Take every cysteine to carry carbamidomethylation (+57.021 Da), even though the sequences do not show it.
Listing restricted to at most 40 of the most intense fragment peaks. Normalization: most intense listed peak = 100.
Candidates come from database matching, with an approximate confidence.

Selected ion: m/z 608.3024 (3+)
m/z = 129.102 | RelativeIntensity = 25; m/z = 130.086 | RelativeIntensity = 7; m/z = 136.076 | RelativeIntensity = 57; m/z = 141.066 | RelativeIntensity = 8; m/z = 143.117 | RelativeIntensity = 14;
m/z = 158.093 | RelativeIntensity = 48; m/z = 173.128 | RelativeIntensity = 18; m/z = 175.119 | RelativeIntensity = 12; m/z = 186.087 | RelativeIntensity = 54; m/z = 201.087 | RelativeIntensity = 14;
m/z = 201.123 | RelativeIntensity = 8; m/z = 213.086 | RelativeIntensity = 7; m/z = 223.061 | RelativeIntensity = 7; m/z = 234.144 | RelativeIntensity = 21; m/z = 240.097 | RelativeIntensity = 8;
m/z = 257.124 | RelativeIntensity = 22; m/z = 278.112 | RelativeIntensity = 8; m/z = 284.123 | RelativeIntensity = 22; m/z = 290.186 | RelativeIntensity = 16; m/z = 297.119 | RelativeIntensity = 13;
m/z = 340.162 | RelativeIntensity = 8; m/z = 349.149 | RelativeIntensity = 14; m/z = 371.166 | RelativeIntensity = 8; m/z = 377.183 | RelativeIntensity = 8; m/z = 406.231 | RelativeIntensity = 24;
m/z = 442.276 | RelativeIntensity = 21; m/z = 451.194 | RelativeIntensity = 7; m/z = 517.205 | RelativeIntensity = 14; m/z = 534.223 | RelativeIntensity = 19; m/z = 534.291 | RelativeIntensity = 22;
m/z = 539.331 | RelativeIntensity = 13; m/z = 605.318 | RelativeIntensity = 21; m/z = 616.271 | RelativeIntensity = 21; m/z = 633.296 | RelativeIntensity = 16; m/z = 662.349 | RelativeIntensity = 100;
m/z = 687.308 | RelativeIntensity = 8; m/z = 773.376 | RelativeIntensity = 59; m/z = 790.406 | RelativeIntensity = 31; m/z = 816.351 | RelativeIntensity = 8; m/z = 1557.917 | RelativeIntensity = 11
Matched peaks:
234.14: y(2)
406.23: y(4)
534.29: y(6)
605.32: y(7)
662.35: y(8)
790.41: y(9)
186.09: b(2)
257.12: b(3)
371.17: b(4)
534.22: b(5)
633.30: b(6)
129.10: y(1)-H2O
130.09: y(1)-NH3
773.38: y(9)-NH3
240.10: b(3)-NH3
517.21: b(5)-NH3
616.27: b(6)-NH3
687.31: b(7)-NH3
816.35: b(8)-NH3
158.09: a(2)
173.13: int TV-CO
201.09: int AE
201.12: int TV
278.11: int NY
349.15: int ANY
377.18: int NYV
136.08: Y immonium
Interpretation: NAANYVAETVQGAGATASK [0.99]
Mods: none; Molecular formula: C76H123N23O29; Monoisotopic mass: 1821.8857 Da; Mass error: -0.2 ppm; Explained intensity: 80%; Cleavages seen: 11 of 18; Taxon: Verticillium dahliae

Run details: Sample organism: Verticillium dahliae JR2. Digestion enzyme: trypsin. Acquisition was done on Q Exactive HF. The software merged each recognised isotope cluster into one peak at charge 1.